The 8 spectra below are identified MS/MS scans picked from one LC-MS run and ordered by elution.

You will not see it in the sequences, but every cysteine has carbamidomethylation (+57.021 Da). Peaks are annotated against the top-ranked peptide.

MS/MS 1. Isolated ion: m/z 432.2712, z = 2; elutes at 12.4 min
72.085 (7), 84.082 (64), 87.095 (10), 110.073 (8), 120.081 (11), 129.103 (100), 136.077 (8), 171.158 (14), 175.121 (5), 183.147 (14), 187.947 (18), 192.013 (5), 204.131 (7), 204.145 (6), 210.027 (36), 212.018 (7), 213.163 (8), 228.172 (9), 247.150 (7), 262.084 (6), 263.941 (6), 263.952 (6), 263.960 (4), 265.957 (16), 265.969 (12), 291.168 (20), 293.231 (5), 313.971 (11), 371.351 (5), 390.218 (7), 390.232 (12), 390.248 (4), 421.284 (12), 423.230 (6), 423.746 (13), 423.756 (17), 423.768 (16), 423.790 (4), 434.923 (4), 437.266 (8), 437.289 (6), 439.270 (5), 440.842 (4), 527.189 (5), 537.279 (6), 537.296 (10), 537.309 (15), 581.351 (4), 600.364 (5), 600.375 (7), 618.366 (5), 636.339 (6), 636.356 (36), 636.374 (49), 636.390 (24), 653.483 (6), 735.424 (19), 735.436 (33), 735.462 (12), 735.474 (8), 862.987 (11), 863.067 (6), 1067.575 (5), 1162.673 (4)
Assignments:
  204.13 y_2+ +GK
  291.17 y_3+ +S
  390.23 y_4+ +V
  537.31 y_5+ +F
  636.37 y_6+ +V
  735.44 y_7+ +V
  228.17 b_2+ +KV
  129.10 y_1-H2O+
  618.37 y_6-H2O+
  423.76 parent-NH3++
  84.08 Imm-K-NH3
  120.08 Imm-F
Hits:
  KVVFVSGK	0.99
Backbone bonds with an ion: 6 of 7; Order not shown by the fragments: G7-K8

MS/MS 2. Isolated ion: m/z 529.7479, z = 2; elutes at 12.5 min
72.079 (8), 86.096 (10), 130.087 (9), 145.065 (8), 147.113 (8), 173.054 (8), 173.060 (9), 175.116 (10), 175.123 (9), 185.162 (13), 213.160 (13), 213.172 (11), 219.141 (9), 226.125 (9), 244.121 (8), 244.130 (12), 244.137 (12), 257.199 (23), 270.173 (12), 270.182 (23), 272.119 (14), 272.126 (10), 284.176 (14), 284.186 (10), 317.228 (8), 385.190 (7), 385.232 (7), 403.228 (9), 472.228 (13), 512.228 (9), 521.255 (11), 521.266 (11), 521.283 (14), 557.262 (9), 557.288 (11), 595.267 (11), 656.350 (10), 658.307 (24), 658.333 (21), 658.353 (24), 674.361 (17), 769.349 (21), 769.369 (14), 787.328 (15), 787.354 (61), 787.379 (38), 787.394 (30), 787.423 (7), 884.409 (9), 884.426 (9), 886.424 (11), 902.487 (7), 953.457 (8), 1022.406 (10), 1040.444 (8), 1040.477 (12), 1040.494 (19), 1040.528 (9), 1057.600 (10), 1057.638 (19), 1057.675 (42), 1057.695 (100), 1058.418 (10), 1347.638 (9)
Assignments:
  147.11 y_1+ +K
  284.18 y_2+ +H
  557.29 y_4+ +SW
  658.33 y_5+ +T
  787.38 y_6+ +E
  472.23 y_8++ +GV
  173.05 b_2+ +DG
  272.13 b_3+ +V
  130.09 y_1-NH3+
  769.37 y_6-H2O+
  385.19 y_6-H2O++
  244.13 a_3+
  72.08 Imm-V
Hits:
  DGVETSWHK	0.99
Backbone bonds with an ion: 7 of 8; Source protein: Uncharacterized protein (D3105_10965, A0A423V1T1); Order not shown by the fragments: S6-W7

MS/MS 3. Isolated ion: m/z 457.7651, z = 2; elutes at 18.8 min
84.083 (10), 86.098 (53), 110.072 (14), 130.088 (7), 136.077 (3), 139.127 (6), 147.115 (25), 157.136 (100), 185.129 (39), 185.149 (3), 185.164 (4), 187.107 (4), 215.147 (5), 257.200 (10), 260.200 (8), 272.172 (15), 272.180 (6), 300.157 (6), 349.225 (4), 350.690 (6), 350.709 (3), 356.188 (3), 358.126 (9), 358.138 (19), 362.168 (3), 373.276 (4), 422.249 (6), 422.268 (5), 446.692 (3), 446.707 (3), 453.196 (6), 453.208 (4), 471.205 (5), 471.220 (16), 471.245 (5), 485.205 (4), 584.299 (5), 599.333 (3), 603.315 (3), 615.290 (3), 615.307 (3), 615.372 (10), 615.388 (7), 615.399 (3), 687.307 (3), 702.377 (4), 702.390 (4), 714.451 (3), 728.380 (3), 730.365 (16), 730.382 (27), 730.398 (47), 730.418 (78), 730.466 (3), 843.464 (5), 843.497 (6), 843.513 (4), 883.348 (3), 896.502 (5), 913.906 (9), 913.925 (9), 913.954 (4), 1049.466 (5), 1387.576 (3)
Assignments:
  147.12 y_1+ +K
  260.20 y_2+ +I
  373.28 y_3+ +L
  615.39 y_5+ +NQ
  730.42 y_6+ +D
  843.50 y_7+ +L
  422.25 y_7++
  185.13 b_2+ +AL
  300.16 b_3+ +D
  130.09 y_1-NH3+
  157.14 a_2+
  358.14 int(DNQ)
  471.22 int(LDNQ)
  86.10 Imm-L/I
Hits:
  ALDNQLIK	0.99
Backbone bonds with an ion: 6 of 7; Source protein: Glutamate synthase [NADPH] large chain (EC) (SGL43_01120, A0ABM9GRP8); Order not shown by the fragments: N4-Q5

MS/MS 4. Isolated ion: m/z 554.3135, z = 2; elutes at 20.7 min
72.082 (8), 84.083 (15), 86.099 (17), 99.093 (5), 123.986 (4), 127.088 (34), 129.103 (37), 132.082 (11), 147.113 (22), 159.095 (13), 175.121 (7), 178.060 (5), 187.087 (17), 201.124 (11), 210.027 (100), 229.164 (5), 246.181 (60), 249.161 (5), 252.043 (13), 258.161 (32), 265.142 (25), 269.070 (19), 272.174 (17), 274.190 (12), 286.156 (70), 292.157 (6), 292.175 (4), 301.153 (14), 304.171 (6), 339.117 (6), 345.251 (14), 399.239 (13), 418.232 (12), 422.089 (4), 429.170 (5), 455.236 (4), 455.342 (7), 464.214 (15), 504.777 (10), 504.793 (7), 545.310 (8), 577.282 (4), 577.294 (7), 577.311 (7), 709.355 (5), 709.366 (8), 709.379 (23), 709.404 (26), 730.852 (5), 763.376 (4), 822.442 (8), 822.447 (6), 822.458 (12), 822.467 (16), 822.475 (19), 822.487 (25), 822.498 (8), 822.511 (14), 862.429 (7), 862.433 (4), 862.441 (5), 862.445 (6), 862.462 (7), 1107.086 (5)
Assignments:
  147.11 y_1+ +K
  246.18 y_2+ +V
  418.23 y_4+ +GD
  709.38 y_6+ +YK
  822.48 y_7+ +I
  504.78 y_8++ +W
  286.16 b_2+ +VW
  399.24 b_3+ +I
  862.45 b_7+
  129.10 y_1-H2O+
  258.16 a_2+
  545.31 parent-H2O++
  301.15 int(KGD)
  464.21 int(YKGD)
  72.08 Imm-V
  86.10 Imm-L/I
Hits:
  VWIYKGDVK	0.99
Backbone bonds with an ion: 6 of 8; Source protein: Small ribosomal subunit protein uS3 (rpsC, A0ABN8UUH0); Order not shown by the fragments: Y4-K5, G6-D7

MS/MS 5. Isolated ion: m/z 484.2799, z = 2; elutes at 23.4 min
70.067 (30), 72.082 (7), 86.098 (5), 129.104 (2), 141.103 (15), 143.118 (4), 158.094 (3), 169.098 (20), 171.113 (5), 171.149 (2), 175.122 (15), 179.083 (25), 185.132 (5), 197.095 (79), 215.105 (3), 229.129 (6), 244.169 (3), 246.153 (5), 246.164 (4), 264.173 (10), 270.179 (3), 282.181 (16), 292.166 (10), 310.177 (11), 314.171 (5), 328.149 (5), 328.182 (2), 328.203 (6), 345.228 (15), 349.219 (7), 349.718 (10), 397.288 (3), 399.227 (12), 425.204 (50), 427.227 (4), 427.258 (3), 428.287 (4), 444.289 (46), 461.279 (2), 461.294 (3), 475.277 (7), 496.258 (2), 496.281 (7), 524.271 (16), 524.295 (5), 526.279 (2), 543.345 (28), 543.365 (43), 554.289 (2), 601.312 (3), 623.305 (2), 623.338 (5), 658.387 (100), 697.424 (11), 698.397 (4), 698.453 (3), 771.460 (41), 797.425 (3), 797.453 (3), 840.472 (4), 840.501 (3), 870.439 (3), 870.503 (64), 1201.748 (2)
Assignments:
  175.12 y_1+ +R
  246.15 y_2+ +A
  345.23 y_3+ +V
  623.34 b_5+
  158.09 y_1-NH3+
  229.13 y_2-NH3+
  328.20 y_3-NH3+
  169.10 b_2-H2O+
  475.28 parent-H2O++
  72.08 Imm-V
  86.10 Imm-L/I
Hits:
  SVHWLVAR	0.90
Backbone bonds with an ion: 3 of 7; Source protein: Uncharacterized protein (ID875_27445, A0A927BPK3); Order not shown by the fragments: S1-L5

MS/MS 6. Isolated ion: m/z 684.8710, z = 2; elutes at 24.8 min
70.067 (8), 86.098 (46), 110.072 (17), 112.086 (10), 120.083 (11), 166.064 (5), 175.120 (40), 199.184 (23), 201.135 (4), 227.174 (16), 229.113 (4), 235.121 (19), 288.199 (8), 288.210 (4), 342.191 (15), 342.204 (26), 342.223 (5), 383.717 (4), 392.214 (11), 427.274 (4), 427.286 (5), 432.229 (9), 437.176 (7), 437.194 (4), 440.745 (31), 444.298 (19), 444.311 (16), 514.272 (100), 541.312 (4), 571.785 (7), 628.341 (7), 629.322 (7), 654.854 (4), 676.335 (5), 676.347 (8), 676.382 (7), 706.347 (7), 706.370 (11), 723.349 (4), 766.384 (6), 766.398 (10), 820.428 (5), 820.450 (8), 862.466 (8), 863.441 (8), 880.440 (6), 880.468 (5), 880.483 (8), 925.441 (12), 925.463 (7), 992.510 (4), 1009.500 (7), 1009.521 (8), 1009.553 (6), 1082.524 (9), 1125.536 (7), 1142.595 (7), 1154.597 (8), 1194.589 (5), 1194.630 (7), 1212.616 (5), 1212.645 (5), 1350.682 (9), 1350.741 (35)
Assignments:
  175.12 y_1+ +R
  444.30 y_3+ +LR
  392.21 y_6++ +HSD
  880.47 y_7+ +P
  440.75 y_7++
  514.27 y_8++ +F
  571.79 y_9++ +D
  628.34 y_10++ +L
  227.17 b_2+ +IL
  342.20 b_3+ +D
  925.44 b_8+
  1194.63 b_10+ +LR
  427.27 y_3-NH3+
  541.31 y_4-H2O+
  766.40 y_6-NH3+
  862.47 y_7-H2O+
  863.44 y_7-NH3+
  432.23 y_7-NH3++
  1009.52 y_8-H2O+
  1125.54 y_9-NH3+
  199.18 a_2+
  676.35 parent-NH3++
  235.12 int(PH)
  437.18 int(PHSD)
  70.07 Imm-P
  86.10 Imm-L/I
  110.07 Imm-H
  112.09 Imm-R-NH3
  120.08 Imm-F
Hits:
  ILDFPHSDLRR	0.99
Backbone bonds with an ion: 7 of 10; Order not shown by the fragments: H6-D8, L9-R10

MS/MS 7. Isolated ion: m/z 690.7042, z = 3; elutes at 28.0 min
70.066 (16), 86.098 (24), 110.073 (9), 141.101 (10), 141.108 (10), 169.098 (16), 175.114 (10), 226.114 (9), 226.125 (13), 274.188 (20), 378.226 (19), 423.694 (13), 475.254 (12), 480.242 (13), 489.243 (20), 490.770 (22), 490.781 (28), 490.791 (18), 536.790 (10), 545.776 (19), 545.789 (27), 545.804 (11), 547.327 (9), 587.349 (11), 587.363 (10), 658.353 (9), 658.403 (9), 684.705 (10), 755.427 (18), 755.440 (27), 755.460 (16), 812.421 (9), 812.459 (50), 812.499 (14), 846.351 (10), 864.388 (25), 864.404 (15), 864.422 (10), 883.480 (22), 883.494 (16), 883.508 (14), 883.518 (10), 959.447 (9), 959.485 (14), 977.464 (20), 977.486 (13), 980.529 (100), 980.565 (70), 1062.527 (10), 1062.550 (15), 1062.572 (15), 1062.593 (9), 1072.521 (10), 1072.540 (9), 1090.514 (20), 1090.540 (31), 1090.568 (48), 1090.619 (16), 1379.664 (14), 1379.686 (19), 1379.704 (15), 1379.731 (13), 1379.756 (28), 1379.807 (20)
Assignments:
  274.19 y_2+ +VR
  587.35 y_5+ +ALE
  755.44 y_7+ +PA
  378.23 y_7++
  812.46 y_8+ +G
  883.49 y_9+ +A
  980.57 y_10+ +P
  490.78 y_10++
  547.33 y_11++ +L
  864.39 b_8+
  977.49 b_9+ +I
  489.24 b_9++
  1090.57 b_10+ +L
  545.79 b_10++
  658.35 b_13++ +PAG
  423.69 b_8-H2O++
  959.49 b_9-H2O+
  480.24 b_9-H2O++
  1072.54 b_10-H2O+
  536.79 b_10-H2O++
  1062.57 a_10+
  684.71 parent-H2O+++
  141.10 int(PA-CO)
  169.10 int(PA)
  70.07 Imm-P
  86.10 Imm-L/I
  110.07 Imm-H
Hits:
  EGGTHRPEILPAGPAALEVR	0.90
Backbone bonds with an ion: 8 of 19; Source protein: C-domain type II peptide synthetase (Q8GMG2); Order not shown by the fragments: E1-E8, P14-A15, A16-E18, V19-R20

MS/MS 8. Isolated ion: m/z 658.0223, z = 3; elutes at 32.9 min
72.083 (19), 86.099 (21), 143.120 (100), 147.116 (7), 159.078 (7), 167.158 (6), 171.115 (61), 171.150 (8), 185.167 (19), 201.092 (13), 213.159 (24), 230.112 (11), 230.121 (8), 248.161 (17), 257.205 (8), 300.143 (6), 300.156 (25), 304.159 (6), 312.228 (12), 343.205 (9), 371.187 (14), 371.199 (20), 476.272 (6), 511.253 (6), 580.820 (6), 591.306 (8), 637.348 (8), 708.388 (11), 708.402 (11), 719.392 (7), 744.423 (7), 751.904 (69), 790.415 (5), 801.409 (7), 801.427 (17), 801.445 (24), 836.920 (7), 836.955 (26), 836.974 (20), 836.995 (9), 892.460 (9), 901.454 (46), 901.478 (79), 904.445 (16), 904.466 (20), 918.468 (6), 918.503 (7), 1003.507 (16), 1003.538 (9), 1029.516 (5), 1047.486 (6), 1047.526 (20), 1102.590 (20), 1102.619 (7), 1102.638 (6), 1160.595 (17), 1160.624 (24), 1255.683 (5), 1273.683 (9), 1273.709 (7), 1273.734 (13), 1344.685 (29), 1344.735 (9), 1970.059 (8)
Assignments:
  248.16 y_2+ +TK
  476.27 y_4+ +VE
  591.31 y_5+ +D
  719.39 y_6+ +K
  790.42 y_7+ +A
  918.50 y_8+ +Q
  1047.53 y_9+ +E
  1160.62 y_10+ +L
  580.82 y_10++
  1273.71 y_11+ +L
  637.35 y_11++
  1344.74 y_12+ +A
  708.39 y_13++ +A
  751.90 y_14++ +S
  801.45 y_15++ +V
  836.96 y_16++ +A
  901.48 y_17++ +E
  171.12 b_2+ +AV
  300.16 b_3+ +E
  371.19 b_4+ +A
  901.45 y_8-NH3+
  1029.52 y_9-H2O+
  1255.68 y_11-H2O+
  892.46 y_17-H2O++
  904.47 b_18-H2O++
  143.12 a_2+
  159.08 int(SA)
  230.11 int(SAA)
  72.08 Imm-V
  86.10 Imm-L/I
Hits:
  AVEAVSAALLEQAKDVETK	0.99
Backbone bonds with an ion: 15 of 18; Source protein: Chaperonin GroEL (groL, A0A423V5M7); Order not shown by the fragments: A1-V2, V16-E17, T18-K19

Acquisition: The biological material was derived from Streptomyces globisporus. The sample: material: mycelium; setting: rhizosphere isolate of wild medicinal plants; medium: ISP-4 broth; time: 3 days growth; extract: intracellular proteins, tryptic digest. Digestion protease: trypsin. The instrument was TripleTOF 5600.